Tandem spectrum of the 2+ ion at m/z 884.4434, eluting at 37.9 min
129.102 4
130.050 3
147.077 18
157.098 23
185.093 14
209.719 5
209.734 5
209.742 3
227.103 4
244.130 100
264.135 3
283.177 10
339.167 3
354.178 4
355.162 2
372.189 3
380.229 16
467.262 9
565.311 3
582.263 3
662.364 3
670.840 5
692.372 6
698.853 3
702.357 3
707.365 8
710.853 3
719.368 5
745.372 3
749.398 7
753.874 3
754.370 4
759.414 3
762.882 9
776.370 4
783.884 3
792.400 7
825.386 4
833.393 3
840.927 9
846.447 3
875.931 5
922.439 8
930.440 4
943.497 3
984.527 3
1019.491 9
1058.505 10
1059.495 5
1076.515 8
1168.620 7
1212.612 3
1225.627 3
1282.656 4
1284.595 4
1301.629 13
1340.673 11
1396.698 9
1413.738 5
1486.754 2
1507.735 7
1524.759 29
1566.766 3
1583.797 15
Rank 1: SPPGKPQGPPPQGGNQPQ
Reliability: 99%
Modified residues: none
Calculated mass: 1766.8700 Da
Share of listed intensity explained: 82%
Bond coverage: 15 of 17
Neutral mass: 1766.872 Da
Assignments:
129.102 4 unknown
130.050 3 y1-NH3
147.077 18 y1
157.098 23 a2
185.093 14 b2
209.719 5 unknown
209.734 5 unknown
209.742 3 unknown
227.103 4 y2-NH3
244.130 100 y2
264.135 3 b3-H2O
283.177 10 int. PGK
339.167 3 b4
354.178 4 y3-H2O
355.162 2 y3-NH3
372.189 3 y3
380.229 16 int. PPGK
467.262 9 b5
565.311 3 int. PGKPQG
582.263 3 int. PQGGNQ
662.364 3 unknown
670.840 5 unknown
692.372 6 b7
698.853 3 b15²⁺
702.357 3 unknown
707.365 8 unknown
710.853 3 unknown
719.368 5 unknown
745.372 3 unknown
749.398 7 b8
753.874 3 b16-H2O²⁺
754.370 4 b16-NH3²⁺
759.414 3 unknown
762.882 9 b16²⁺
776.370 4 unknown
783.884 3 y16-NH3²⁺
792.400 7 y16²⁺
825.386 4 y8
833.393 3 unknown
840.927 9 y17²⁺
846.447 3 b9
875.931 5 parent-NH3²⁺
922.439 8 y9
930.440 4 unknown
943.497 3 b10
984.527 3 unknown
1019.491 9 y10
1058.505 10 unknown
1059.495 5 y11-NH3
1076.515 8 y11
1168.620 7 b12
1212.612 3 unknown
1225.627 3 b13
1282.656 4 b14
1284.595 4 y13-NH3
1301.629 13 y13
1340.673 11 unknown
1396.698 9 b15
1413.738 5 unknown
1486.754 2 y15
1507.735 7 b16-NH3
1524.759 29 b16
1566.766 3 y16-NH3
1583.797 15 y16

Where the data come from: The sample was sourced from Homo sapiens. Experimental condition: material: stimulated saliva; extract: LysC and trypsin digest; method: nano-LC C18 reversed phase, Q Exactive HF, top12 DDA HCD. Peptides were fragmented with HCD.